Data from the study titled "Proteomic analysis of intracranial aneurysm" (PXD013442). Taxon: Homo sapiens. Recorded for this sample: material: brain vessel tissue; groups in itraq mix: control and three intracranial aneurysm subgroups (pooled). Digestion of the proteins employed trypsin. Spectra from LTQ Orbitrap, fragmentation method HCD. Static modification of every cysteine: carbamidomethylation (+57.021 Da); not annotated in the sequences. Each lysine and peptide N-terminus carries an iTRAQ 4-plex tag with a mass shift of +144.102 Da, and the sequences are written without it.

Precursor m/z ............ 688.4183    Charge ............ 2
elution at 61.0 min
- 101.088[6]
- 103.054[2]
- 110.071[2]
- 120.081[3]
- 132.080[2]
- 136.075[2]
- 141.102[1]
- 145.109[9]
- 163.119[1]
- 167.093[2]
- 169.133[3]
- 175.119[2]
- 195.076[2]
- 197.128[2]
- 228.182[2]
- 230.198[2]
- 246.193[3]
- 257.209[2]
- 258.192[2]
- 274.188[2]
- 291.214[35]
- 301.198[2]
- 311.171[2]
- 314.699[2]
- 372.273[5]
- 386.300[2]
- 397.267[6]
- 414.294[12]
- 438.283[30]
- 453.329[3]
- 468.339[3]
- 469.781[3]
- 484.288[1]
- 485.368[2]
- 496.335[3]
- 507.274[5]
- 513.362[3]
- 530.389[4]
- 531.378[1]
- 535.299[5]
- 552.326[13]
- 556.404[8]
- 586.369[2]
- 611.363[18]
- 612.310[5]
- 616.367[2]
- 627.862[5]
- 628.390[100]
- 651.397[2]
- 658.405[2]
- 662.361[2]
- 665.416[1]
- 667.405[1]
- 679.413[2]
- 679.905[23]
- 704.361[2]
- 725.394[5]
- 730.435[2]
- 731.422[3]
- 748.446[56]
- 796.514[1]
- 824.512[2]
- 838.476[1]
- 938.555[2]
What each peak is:
y1 +K: 291.214
y2 +F: 438.283
y3 +N: 552.326
y4 +V: 651.397
y5 +P: 748.446
b1 +L: 258.192
b2 +R: 414.294
b3 +V: 513.362
b4 +D: 628.390
b4++: 314.699
b6 +PV: 824.512
b7 +N: 938.555
b7++: 469.781
y1-NH3: 274.188
y3-NH3: 535.299
y5-NH3: 731.422
b2-NH3: 397.267
b3-NH3: 496.335
b4-NH3: 611.363
a1: 230.198
a2: 386.300
a3: 485.368
a6: 796.514
p-H2O++: 679.413
p-NH3++: 679.905
internal PV-CO: 169.133
internal PV: 197.128
internal PVN: 311.171
F immonium: 120.081
tag ion: 145.109
Peptide: LRVDPVNFK (prob. 99%)
Mods: only the fixed ones
Share of listed intensity explained: 79%
Measured neutral mass: 1374.822 Da